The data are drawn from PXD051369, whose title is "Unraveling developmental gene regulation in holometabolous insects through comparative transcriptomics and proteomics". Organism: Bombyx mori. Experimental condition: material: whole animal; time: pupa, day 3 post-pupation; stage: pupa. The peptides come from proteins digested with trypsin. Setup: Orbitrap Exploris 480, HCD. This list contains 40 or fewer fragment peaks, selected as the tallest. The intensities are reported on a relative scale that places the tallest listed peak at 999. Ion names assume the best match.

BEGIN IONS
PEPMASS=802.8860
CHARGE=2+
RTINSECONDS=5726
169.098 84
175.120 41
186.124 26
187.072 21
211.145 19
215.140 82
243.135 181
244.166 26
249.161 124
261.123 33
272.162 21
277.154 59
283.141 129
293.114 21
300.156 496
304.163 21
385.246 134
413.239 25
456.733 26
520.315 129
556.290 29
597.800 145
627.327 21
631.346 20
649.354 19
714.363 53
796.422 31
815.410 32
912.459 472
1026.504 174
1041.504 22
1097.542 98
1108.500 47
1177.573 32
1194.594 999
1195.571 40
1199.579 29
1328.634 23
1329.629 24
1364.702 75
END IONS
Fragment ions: 520.315 is y4, 649.354 is y5 +E, 796.422 is y6 +F, 1041.504 is y8 +NM, 1199.579 is y10 +SA, 277.154 is b2 +IY, 631.346 is y5-H2O, 249.161 is a2
Proposed peptide: IYESANMFEPYLK, probability 90%
Matched intensity: 11%; Cleavages seen: 6 of 12; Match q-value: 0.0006; Taxon: Bombyx mori; Measured neutral mass: 1603.757 Da; Residues whose order the peaks leave open: I1-Y2, S4-A5, N6-M7, P10-K13